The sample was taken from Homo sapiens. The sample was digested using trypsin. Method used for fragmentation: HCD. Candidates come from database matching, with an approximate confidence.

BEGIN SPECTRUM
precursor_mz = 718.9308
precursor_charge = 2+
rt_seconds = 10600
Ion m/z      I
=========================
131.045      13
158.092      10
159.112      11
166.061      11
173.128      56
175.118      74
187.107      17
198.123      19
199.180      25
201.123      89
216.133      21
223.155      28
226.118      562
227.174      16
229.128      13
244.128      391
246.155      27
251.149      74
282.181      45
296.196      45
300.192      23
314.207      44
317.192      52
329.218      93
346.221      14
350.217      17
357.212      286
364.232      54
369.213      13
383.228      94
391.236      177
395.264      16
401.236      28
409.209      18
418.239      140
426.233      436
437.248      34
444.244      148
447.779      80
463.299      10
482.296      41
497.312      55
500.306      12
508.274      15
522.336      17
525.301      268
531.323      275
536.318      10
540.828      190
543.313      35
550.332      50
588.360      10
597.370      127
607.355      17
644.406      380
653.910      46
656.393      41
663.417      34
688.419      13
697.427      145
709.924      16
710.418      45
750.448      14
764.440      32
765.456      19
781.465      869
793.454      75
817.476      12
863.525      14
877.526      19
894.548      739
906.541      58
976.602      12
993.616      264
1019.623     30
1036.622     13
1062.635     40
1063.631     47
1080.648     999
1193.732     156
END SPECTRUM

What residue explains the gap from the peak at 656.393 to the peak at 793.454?
The peaks are 137.061 apart, matching histidine (H) with residue mass 137.059.

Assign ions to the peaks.
* 131.05 = b1+
* 158.09 = y1-NH3+
* 159.11 = internal SV-CO
* 173.13 = internal IS-CO
* 175.12 = y1+
* 187.11 = internal SV
* 199.18 = internal LI-CO
* 201.12 = internal IS
* 216.13 = a2+
* 223.16 = internal IH-CO
* 226.12 = b2-H2O+
* 227.17 = internal LI
* 229.13 = y2-NH3+
* 244.13 = b2+
* 246.16 = y2+
* 251.15 = internal IH
* 282.18 = internal ISV-H2O
* 296.20 = internal LIS-H2O
* 300.19 = internal ISV
* 314.21 = internal LIS
* 317.19 = y3+
* 329.22 = a3+
* 350.22 = internal VIH
* 357.21 = b3+
* 364.23 = internal IHL
* 391.24 = y7++
* 418.24 = y4+
* 426.23 = b4-H2O+
* 437.25 = internal SVIH
* 444.24 = b4+
* 447.78 = y8++
* 463.30 = internal VIHL
* 497.31 = y9++
* 525.30 = b5-H2O+
* 531.32 = y5+
* 540.83 = y10++
* 543.31 = b5+
* 588.36 = y11-H2O++
* 597.37 = y11++
* 644.41 = y6+
* 653.91 = y12++
* 656.39 = b6+
* 709.92 = prec-H2O++
* 710.42 = prec-NH3++
* 764.44 = y7-NH3+
* 765.46 = a7+
* 781.47 = y7+
* 793.45 = b7+
* 877.53 = y8-NH3+
* 894.55 = y8+
* 906.54 = b8+
* 993.62 = y9+
* 1019.62 = b9+
* 1062.64 = y10-H2O+
* 1063.63 = y10-NH3+
* 1080.65 = y10+
* 1193.73 = y11+

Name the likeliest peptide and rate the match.
1) [Carbamyl]-SLISVIHLITAAR	99%

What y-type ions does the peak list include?
y1, y2, y3, y4, y5, y6, y7, y8, y9, y10, y11 and y12.

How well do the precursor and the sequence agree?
-2.8 ppm, based on a calculated m/z of 718.9328.

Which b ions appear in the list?
b1, b2, b3, b4, b5, b6, b7, b8 and b9.